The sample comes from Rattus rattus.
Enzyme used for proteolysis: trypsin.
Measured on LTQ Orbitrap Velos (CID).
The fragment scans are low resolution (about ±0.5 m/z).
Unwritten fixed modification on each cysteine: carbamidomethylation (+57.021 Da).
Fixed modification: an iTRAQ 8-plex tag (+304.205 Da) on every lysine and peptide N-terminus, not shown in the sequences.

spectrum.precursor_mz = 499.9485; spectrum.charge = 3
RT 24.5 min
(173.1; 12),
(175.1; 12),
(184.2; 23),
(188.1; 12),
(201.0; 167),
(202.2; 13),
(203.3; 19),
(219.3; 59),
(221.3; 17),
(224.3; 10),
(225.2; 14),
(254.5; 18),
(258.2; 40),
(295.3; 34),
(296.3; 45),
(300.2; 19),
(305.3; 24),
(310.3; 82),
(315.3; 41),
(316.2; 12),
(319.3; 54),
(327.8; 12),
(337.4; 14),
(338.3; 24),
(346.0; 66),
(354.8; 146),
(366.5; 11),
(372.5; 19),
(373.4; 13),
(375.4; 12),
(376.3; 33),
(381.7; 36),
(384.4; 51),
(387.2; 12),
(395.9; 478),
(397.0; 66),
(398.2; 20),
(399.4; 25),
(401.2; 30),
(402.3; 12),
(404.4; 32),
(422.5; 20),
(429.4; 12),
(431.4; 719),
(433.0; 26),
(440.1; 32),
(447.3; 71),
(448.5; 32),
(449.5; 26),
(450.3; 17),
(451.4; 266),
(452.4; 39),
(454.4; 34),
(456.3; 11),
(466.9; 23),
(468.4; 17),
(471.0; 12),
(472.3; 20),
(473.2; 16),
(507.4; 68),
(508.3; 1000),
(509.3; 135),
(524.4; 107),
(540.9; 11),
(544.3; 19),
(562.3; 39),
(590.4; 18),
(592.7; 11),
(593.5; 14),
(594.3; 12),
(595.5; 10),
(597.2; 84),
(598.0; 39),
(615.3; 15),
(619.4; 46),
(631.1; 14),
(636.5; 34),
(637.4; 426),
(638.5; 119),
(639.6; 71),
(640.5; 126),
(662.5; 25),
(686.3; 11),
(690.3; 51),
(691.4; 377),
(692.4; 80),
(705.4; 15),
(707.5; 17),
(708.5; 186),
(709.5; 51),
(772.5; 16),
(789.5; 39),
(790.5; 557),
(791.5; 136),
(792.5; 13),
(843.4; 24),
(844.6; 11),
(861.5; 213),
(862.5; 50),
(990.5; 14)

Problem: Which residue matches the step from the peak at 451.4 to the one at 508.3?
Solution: The gap amounts to 56.9; the matching residue is glycine (G) at residue mass 57.0.

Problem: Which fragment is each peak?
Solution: y1 = 451.4; y2 = 508.3; y3 = 637.4; y4 = 708.5; y4(2+) = 354.8; y5(2+) = 404.4; b1 = 376.3; b2 = 447.3; b4 = 691.4; b5 = 790.5; b5(2+) = 395.9; b6 = 861.5; b6(2+) = 431.4; b8(2+) = 524.4; y3-H2O = 619.4; y5-H2O = 789.5; y1 13C = 452.4; y2 13C = 509.3; y3 13C = 638.5; b4 13C = 692.4; y4 13C = 709.5; b5 13C = 791.5; b6 13C = 862.5

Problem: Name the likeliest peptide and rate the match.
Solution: {"AADEVAEGK": "99%"}

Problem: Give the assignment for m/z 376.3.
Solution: At m/z 376.3 the ion is b1, which denotes the first residue (A), charge 1+.

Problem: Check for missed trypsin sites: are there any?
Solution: Zero missed sites.

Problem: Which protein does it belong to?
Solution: Fumarate hydratase, mitochondrial (Fh, P14408, Rattus norvegicus), residues 120 to 128.